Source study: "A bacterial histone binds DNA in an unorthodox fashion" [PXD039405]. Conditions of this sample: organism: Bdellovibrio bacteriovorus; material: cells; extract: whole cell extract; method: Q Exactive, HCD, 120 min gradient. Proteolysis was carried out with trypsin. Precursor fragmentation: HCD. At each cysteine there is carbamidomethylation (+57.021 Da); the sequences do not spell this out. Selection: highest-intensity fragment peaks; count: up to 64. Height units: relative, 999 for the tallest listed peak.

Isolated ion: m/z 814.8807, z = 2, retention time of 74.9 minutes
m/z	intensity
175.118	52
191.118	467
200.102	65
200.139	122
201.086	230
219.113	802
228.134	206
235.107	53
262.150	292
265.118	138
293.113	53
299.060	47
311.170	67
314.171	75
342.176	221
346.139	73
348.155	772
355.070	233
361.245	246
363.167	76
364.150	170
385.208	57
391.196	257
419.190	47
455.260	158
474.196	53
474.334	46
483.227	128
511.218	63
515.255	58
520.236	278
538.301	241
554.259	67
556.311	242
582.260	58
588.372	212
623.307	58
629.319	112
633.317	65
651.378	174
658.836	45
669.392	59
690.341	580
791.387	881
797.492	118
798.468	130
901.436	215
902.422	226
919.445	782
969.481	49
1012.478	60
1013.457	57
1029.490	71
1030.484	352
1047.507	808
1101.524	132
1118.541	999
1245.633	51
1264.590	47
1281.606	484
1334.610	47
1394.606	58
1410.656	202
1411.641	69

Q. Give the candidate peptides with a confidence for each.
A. FAEYAQQTGIEESR
Reliability: 99%

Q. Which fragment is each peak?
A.
  175.118 y1
  262.150 y2
  391.196 y3
  520.236 y4
  633.317 y5
  690.341 y6
  791.387 y7
  919.445 y8
  1047.507 y9
  1118.541 y10
  1281.606 y11
  1410.656 y12
  219.113 b2
  348.155 b3
  511.218 b4
  582.260 b5
  901.436 y8-H2O
  902.422 y8-NH3
  1029.490 y9-H2O
  1030.484 y9-NH3
  515.255 y9-H2O^2+
  1101.524 y10-NH3
  1264.590 y11-NH3
  191.118 a2
  483.227 a4
  554.259 a5
  200.102 int AQ
  201.086 int AE
  235.107 int YA
  265.118 int EY-CO
  293.113 int EY
  346.139 int AEY-H2O
  363.167 int YAQ
  364.150 int AEY